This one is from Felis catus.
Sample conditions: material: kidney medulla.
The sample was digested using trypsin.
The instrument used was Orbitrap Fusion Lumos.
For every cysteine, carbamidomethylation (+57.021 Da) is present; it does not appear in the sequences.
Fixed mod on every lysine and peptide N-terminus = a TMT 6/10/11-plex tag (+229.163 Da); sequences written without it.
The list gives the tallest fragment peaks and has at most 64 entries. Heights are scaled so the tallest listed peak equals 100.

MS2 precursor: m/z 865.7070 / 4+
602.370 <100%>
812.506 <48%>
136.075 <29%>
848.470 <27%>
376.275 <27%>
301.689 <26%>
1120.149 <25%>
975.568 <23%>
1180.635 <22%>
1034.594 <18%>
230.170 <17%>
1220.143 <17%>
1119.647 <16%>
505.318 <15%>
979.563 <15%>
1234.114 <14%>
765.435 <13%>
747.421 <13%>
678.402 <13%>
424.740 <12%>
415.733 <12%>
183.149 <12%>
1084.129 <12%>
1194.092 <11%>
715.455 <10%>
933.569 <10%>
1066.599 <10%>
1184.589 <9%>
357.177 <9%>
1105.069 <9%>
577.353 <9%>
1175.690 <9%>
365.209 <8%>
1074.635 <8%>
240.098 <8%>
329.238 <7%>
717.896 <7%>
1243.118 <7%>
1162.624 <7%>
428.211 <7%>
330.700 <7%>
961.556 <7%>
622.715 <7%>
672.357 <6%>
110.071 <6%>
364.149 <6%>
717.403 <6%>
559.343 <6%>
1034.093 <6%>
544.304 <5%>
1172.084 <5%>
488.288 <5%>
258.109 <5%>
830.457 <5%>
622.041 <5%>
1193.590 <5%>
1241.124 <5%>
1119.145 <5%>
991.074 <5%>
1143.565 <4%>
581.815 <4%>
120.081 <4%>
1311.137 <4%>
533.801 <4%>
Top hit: VFTTSTISGGYAEYALAADHTVYPLPEK, 99%
Modified residues: only the fixed ones; Molecular formula: C154[13C]8H245N33[15N]2O48; Calculated monoisotopic mass: 3458.8015 Da; Explained intensity: 67%; Bonds covered: 15 of 27
Labelled peaks: 110.07 = imm H | 120.08 = imm F | 136.08 = imm Y | 230.17 = cleaved tag | 258.11 = internal AAD | 301.69 = y3^2 | 329.24 = b1 | 364.15 = internal YAE | 376.28 = y1 | 488.29 = y6^2 | 505.32 = y2 | 559.34 = b3-18 | 577.35 = b3 | 602.37 = y3 | 678.40 = b4 | 715.46 = y4 | 747.42 = b5-18 | 765.44 = b5 | 812.51 = y5 | 848.47 = b6-18 | 961.56 = b7-18 | 975.57 = y6 | 979.56 = b7 | 1066.60 = b8 | 1074.64 = y7 | 1162.62 = b10-18 | 1175.69 = y8 | 1180.64 = b10 | 1184.59 = b21-18^2 | 1193.59 = b21^2 | 1194.09 = b21^2 M+1 | 1234.11 = b22-18^2 | 1241.12 = y21^2 | 1243.12 = b22^2